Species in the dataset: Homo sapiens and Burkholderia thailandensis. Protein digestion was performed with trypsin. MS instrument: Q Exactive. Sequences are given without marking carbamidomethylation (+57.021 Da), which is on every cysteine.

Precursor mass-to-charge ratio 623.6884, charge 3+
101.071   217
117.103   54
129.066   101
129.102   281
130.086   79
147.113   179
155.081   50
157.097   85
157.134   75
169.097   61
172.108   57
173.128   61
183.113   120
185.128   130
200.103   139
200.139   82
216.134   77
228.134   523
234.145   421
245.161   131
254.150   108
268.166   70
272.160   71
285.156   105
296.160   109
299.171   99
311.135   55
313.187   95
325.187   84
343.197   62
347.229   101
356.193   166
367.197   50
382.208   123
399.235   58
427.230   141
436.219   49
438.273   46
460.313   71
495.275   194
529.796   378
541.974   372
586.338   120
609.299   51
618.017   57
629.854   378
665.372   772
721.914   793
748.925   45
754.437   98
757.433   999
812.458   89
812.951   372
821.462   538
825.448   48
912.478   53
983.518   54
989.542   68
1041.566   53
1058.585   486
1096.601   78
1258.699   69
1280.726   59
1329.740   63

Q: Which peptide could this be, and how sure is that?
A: AGVQALASIPSREELLSK (confident, 99%)

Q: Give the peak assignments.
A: a2 101.071 | b2 129.066 | y1-H2O 129.102 | y1-NH3 130.086 | y1 147.113 | int. GV 157.097 | int. AL-CO 157.134 | int. QA-CO 172.108 | int. AL 185.128 | int. QA 200.103 | a3 200.139 | y2-H2O 216.134 | b3 228.134 | y2 234.145 | int. LAS-H2O 254.150 | int. LAS 272.160 | int. GVQ 285.156 | int. VQA 299.171 | int. QAL 313.187 | int. ALAS 343.197 | y3 347.229 | b4 356.193 | a5 399.235 | b5 427.230 | y4 460.313 | y9++ 529.796 | y10++ 586.338 | precursor-NH3+++ 618.017 | y11++ 629.854 | y12++ 665.372 | y13++ 721.914 | y14-NH3++ 748.925 | y14++ 757.433 | y15-H2O++ 812.458 | y15-NH3++ 812.951 | y15++ 821.462 | y9-NH3 1041.566 | y9 1058.585 | y11 1258.699 | y12 1329.740

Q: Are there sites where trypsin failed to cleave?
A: The enzyme failed to cut after R12, giving a count of 1.

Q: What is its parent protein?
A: Large ribosomal subunit protein uL10 (rplJ, Q2SU17, Burkholderia thailandensis), residues 120 to 137.